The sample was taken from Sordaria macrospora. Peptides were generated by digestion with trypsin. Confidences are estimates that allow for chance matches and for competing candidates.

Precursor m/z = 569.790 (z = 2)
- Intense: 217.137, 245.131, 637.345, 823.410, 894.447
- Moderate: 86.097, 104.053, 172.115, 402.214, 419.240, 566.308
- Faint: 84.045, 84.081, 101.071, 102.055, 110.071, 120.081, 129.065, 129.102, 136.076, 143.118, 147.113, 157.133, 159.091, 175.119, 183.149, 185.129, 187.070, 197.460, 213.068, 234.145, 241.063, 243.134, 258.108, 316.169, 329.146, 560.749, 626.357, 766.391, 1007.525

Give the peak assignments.
175.119	y1
419.240	y3
566.308	y4
637.345	y5
766.391	y6
823.410	y7
894.447	y8
1007.525	y9
245.131	b2
316.169	b3
402.214	y3-NH3
217.137	a2
101.071	AG-CO internal
129.065	AG internal
157.133	LA-CO internal
185.129	LA internal
187.070	GE internal
258.108	AGE internal
329.146	AGEA internal
84.045	imm E-H2O
86.097	imm L/I
102.055	imm E
104.053	imm M
120.081	imm F

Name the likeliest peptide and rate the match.
MLAGEAFPFR
Probability: 0.99
Could also be: -

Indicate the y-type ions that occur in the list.
y1, y3, y4, y5, y6, y7, y8 and y9.

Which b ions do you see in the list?
b2 and b3.